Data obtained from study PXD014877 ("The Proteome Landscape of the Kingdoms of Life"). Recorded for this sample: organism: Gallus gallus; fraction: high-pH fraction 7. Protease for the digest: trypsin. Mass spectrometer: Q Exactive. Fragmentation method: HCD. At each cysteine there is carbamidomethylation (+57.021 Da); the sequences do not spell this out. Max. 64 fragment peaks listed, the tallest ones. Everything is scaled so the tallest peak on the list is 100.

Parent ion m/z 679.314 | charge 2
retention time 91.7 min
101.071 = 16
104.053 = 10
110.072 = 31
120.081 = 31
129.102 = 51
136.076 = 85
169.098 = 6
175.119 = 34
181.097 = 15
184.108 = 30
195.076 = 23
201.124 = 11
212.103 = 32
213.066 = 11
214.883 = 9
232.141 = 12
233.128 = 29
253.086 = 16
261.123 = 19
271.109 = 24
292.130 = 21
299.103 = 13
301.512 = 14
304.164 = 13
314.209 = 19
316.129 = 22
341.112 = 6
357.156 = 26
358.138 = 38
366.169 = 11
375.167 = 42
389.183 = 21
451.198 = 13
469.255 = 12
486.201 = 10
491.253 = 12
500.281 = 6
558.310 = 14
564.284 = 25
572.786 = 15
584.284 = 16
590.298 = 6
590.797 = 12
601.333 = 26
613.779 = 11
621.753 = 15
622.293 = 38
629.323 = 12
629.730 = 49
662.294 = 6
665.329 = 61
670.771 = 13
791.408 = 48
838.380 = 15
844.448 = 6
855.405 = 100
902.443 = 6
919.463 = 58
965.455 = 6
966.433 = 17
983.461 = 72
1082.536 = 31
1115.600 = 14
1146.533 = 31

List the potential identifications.
#1 NPYQW(+3.99)TLM(+15.99)ER (strong, 90%)

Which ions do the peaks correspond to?
101.071 imm(Q) | 104.053 imm(M) | 136.076 imm(Y) | 175.119 y1 | 184.108 a2 | 195.076 b2-NH3 | 212.103 b2 | 233.128 internal PY-CO | 261.123 internal PY | 292.130 internal YQ | 304.164 y2 | 357.156 b3-H2O | 358.138 b3-NH3 | 375.167 b3 | 389.183 internal PYQ | 451.198 y3 | 486.201 b4-NH3 | 500.281 y4-CH4SO | 564.284 y4 | 590.298 y9-CH4SO^2 | 601.333 y5-CH4SO | 613.779 y9-NH3^2 | 622.293 y9^2 | 665.329 y5 | 791.408 y6-CH4SO | 838.380 y6-NH3 | 855.405 y6 | 919.463 y7-CH4SO | 965.455 y7-H2O | 966.433 y7-NH3 | 983.461 y7 | 1082.536 y8-CH4SO | 1146.533 y8

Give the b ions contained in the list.
b2 and b3.

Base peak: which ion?
The peak at m/z 855.405 is the ion y6, which here means the last 6 residues (WTLMER), charge 1+.